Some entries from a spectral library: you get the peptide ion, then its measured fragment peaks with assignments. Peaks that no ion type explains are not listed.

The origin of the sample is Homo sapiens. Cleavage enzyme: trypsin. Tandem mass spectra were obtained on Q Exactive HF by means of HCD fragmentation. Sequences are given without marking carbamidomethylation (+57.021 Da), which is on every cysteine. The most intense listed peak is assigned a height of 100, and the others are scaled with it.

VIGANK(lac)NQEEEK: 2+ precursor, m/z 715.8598
213.161=44.9 = b2
243.109=10.0 = internal NQ
258.145=18.3 = y2-18
270.182=43.3 = b3
276.156=24.1 = y2
315.166=20.8 = internal NK(lac)
387.188=15.2 = y3-18
405.197=17.9 = y3
443.225=17.4 = internal K(lac)NQ
534.240=22.1 = y4
545.757=19.9 = y8^2
645.274=13.0 = y5-17
662.298=18.5 = y5
759.325=11.6 = y6-17
776.337=48.2 = y6
976.461=28.2 = y7
1090.504=42.8 = y8
1201.538=14.6 = y10-17
1218.565=100.0 = y10
Confidence: 90%

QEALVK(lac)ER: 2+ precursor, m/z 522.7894
230.114=16.4 = a2
240.098=34.6 = b2-18
304.161=16.1 = y2
311.135=17.5 = b3-18
425.204=16.5 = b4-17
504.278=83.2 = y3
513.781=83.1 = precursor-18^2
603.346=100.0 = y4
716.430=42.8 = y5
787.463=75.2 = y6
Confidence: 90%